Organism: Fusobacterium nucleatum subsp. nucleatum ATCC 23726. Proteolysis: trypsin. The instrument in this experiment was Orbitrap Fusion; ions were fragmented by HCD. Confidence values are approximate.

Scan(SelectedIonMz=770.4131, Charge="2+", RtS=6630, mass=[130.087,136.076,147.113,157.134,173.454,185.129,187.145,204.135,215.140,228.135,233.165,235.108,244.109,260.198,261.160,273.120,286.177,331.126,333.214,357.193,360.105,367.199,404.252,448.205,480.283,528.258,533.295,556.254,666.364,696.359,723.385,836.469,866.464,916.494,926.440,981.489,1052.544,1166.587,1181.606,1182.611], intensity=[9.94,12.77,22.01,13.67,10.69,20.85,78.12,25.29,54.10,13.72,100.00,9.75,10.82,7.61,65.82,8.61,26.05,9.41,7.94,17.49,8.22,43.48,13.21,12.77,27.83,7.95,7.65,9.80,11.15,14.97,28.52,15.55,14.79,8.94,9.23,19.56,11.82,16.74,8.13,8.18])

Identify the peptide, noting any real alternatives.
IFINSEIGWLYGK, probability 99%

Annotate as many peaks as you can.
233.165 -> a2, 261.160 -> b2, 367.199 -> y3, 723.385 -> y6, 480.283 -> y4, 204.135 -> y2, 147.113 -> y1, 357.193 -> internal IGW, 1166.587 -> y10, 836.469 -> y7, 228.135 -> internal IN, 136.076 -> Imm-Y, 1052.544 -> y9, 666.364 -> y5, 244.109 -> internal GW, 130.087 -> y1-NH3, 331.126 -> internal NSE
Another precursor seems to contribute: TLAASIDGIYEASVK (2+, m/z 769.41): 215.140 -> b2, 286.177 -> b3, 333.214 -> y3, 404.252 -> y4, 533.295 -> y5, 696.359 -> y6, 866.464 -> y8, 981.489 -> y9, 1181.606 -> y11